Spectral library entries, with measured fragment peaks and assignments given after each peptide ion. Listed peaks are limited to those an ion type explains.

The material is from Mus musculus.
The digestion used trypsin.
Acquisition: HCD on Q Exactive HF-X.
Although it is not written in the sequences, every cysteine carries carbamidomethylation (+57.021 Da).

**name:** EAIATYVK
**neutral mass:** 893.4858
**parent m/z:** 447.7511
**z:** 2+
129.103:22 = y1-18
130.087:9 = y1-17
136.076:100 = Y immonium
147.113:18 = y1
173.094:16 = a2
183.077:10 = b2-18
201.091:8 = b2
246.182:11 = y2
296.162:11 = b3-18
409.242:18 = y3
510.293:19 = y4
563.320:8 = y5-18
581.330:49 = y5
694.419:10 = y6
//
ID confidence: confident, 99%

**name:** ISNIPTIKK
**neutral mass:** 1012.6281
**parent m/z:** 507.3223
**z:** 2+
101.108:6 = K immonium
129.102:100 = y1-18
130.087:22 = y1-17
147.113:38 = y1
173.129:4 = a2
183.113:9 = b2-18
201.123:6 = b2
315.165:5 = b3
586.394:12 = y5
813.521:4 = y7
900.554:6 = y8
//
ID confidence: confident, 99%